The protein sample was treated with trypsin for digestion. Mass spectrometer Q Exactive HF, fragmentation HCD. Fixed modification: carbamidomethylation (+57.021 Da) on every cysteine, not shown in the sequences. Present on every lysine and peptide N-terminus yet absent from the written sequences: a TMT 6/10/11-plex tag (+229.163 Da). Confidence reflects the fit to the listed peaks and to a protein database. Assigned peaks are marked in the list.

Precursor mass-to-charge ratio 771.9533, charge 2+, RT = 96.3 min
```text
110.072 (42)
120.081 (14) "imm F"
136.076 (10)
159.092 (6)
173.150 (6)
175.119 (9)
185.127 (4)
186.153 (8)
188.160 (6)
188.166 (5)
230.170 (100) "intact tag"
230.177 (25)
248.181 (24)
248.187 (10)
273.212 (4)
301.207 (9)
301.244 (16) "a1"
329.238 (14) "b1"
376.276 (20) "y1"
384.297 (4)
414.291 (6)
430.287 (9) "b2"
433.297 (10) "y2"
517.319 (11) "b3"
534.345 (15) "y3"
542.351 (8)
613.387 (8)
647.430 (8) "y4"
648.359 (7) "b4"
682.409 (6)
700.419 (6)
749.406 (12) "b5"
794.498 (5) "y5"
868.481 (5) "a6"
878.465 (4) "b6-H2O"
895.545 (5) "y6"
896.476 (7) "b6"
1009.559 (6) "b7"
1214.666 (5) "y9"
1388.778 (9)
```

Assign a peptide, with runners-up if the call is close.
1. VTSMTFLTGK (high, 99%)